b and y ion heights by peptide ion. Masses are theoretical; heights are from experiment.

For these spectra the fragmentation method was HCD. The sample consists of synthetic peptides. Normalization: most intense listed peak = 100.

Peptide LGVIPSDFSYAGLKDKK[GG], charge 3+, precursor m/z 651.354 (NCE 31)
1270.68 [2] <y10>
1123.61 [5] <y9>
1036.58 [4] <y8>
919.99 [2] <y16 2+>
873.52 [7] <y7>
841.94 [10] <y14 2+>
802.48 [7] <y6>
785.40 [100] <y13 2+>
745.46 [1] <y5>
736.87 [9] <y12 2+>
693.36 [4] <y11 2+>
635.84 [3] <y10 2+>
632.37 [3] <y4>
562.31 [1] <y9 2+>
504.28 [3] <y3>
389.25 [3] <y2>
383.27 [2] <b4>
270.18 [28] <b3>
261.16 [5] <y1>
171.11 [5] <b2>

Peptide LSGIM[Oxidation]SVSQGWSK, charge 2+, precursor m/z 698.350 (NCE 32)
1282.61 [9] <y12>
1195.58 [15] <y11>
1138.56 [4] <y10>
1025.47 [76] <y9>
976.48 [1] <b10>
878.44 [96] <y8>
791.40 [29] <b8>
704.36 [1] <b7>
692.34 [100] <y6>
641.81 [7] <y12 2+>
605.30 [18] <y5>
598.29 [4] <y11 2+>
569.78 [5] <y10 2+>
518.26 [6] <b5>
513.24 [23] <y9 2+>
477.25 [38] <y4>
420.22 [13] <y3>
371.23 [11] <b4>
258.14 [47] <b3>
234.14 [39] <y2>
201.12 [20] <b2>
147.11 [18] <y1>

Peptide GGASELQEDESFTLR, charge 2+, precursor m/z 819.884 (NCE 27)
1453.68 [4] <y12>
1366.65 [14] <y11>
1250.52 [1] <b12>
1237.61 [55] <y10>
1124.52 [100] <y9>
1103.45 [1] <b11>
1016.42 [3] <b10>
996.46 [83] <y8>
887.37 [4] <b9>
867.42 [47] <y7>
772.35 [8] <b8>
762.86 [2] <y13 2+>
752.39 [20] <y6>
727.34 [6] <y12 2+>
683.83 [2] <y11 2+>
643.30 [11] <b7>
623.35 [24] <y5>
619.31 [9] <y10 2+>
562.76 [3] <y9 2+>
536.32 [12] <y4>
515.25 [24] <b6>
402.16 [24] <b5>
389.25 [19] <y3>
288.20 [9] <y2>
273.12 [11] <b4>
186.09 [8] <b3>
175.12 [11] <y1>

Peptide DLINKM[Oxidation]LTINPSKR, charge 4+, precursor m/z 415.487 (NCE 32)
1075.59 [2] <y9>
928.56 [8] <y8>
815.47 [12] <y7>
714.43 [18] <y6>
659.37 [8] <y11 2+>
602.35 [25] <y10 2+>
601.34 [57] <y5>
538.30 [3] <y9 2+>
487.30 [100] <y4>
477.61 [3] <y12 3+>
464.78 [5] <y8 2+>
439.92 [7] <y11 3+>
408.24 [8] <y7 2+>
401.90 [2] <y10 3+>
390.25 [15] <y3>
359.20 [3] <y9 3+>
357.72 [7] <y6 2+>
342.20 [2] <b3>
303.21 [7] <y2>
301.17 [12] <y5 2+>
244.15 [28] <y4 2+>
229.12 [20] <b2>
175.12 [22] <y1>

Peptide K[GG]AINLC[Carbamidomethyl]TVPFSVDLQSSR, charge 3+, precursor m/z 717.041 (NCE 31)
1335.69 [1] <y12>
1234.64 [1] <y11>
1135.57 [100] <y10>
1038.52 [16] <y9>
1014.54 [17] <b8>
915.47 [16] <b7>
891.45 [37] <y8>
814.42 [7] <b6>
804.42 [13] <y7>
705.35 [22] <y6>
654.39 [17] <b5>
617.82 [2] <y11 2+>
590.33 [19] <y5>
568.29 [47] <y10 2+>
541.31 [17] <b4>
519.76 [1] <y9 2+>
477.24 [8] <y4>
458.24 [3] <b7 2+>
427.27 [7] <b3>
407.72 [2] <b6 2+>
349.18 [6] <y3>
327.70 [6] <b5 2+>
314.18 [2] <b2>
262.15 [2] <y2>
175.12 [3] <y1>

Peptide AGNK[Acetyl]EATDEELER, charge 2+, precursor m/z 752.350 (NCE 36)
1261.59 [11] <y10>
1091.49 [67] <y9>
962.44 [100] <y8>
891.41 [47] <y7>
790.36 [24] <y6>
675.33 [42] <y5>
613.29 [4] <b6>
546.29 [13] <y4>
542.26 [1] <b5>
417.25 [15] <y3>
413.21 [15] <b4>
304.16 [7] <y2>
243.11 [12] <b3>
175.12 [24] <y1>
129.07 [3] <b2>

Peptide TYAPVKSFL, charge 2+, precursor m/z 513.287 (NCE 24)
924.52 [2] <y8>
894.47 [6] <b8>
761.46 [100] <y7>
747.40 [2] <b7>
690.42 [93] <y6>
593.37 [3] <y5>
494.30 [5] <y4>
462.76 [2] <y8 2+>
381.23 [19] <y7 2+>
345.71 [14] <y6 2+>
336.16 [37] <b3>
265.12 [75] <b2>
132.10 [5] <y1>

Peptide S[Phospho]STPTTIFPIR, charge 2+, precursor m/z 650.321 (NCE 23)
944.56 [100] <y8>
915.39 [5] <b8>
847.50 [5] <y7>
768.32 [9] <b7>
746.46 [9] <y6>
645.41 [11] <y5>
532.32 [47] <y4>
523.31 [9] <y9 2+>
472.78 [78] <y8 2+>
385.26 [30] <y3>
356.09 [17] <b3>
255.04 [5] <b2>
175.12 [7] <y1>